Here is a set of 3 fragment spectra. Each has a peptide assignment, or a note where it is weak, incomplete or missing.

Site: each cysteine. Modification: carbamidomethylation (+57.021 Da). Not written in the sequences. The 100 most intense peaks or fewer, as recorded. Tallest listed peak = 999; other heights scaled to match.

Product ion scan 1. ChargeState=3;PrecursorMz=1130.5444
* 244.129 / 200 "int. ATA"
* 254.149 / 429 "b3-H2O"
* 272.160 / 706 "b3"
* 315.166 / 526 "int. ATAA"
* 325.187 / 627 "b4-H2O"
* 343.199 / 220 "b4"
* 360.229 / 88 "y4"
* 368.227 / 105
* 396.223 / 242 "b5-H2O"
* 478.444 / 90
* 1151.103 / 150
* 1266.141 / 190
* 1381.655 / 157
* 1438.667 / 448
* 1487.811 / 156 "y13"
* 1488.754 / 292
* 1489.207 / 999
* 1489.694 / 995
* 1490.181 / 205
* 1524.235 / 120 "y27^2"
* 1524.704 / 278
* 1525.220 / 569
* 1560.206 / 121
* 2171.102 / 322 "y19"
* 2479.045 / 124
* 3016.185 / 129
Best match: VATAATDDDTEEAQQQIDETEELRKELAAAK
ID confidence: about even, 60%
Close rivals: other, about even, 40%

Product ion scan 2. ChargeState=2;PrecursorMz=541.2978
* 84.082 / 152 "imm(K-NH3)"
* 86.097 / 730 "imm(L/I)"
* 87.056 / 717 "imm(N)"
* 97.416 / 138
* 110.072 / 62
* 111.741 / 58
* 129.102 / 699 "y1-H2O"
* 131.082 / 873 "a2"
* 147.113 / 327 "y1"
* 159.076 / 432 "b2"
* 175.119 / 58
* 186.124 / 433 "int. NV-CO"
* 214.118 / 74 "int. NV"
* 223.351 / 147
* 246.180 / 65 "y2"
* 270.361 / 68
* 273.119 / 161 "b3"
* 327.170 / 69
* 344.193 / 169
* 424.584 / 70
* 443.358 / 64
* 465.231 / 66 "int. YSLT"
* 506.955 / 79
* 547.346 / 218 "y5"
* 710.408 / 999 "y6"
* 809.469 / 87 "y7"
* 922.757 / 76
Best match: SANVYSLTVK
ID confidence: almost certain, 99%
Theoretical neutral mass: 1080.5815 Da | Precursor mass error: -0.4 ppm | Bond coverage: 6 of 9 | Species: Nitrososphaera viennensis

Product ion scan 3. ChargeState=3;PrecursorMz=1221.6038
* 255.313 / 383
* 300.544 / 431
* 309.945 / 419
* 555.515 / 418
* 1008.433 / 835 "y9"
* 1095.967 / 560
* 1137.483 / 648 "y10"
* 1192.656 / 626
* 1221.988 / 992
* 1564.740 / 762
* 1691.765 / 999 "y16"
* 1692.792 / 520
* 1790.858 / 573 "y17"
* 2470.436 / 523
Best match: [+42.0106]-GHDKPVATLTSHSAVESIVGALAELESDIDSMNAR
ID confidence: about even, 55%
Close rivals: other, about even, 45%

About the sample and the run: The analysed material came from Nitrososphaera viennensis EN76. The protease here was trypsin. MS used: Q Exactive Plus. Note that fragments of known charge are reported as if singly charged.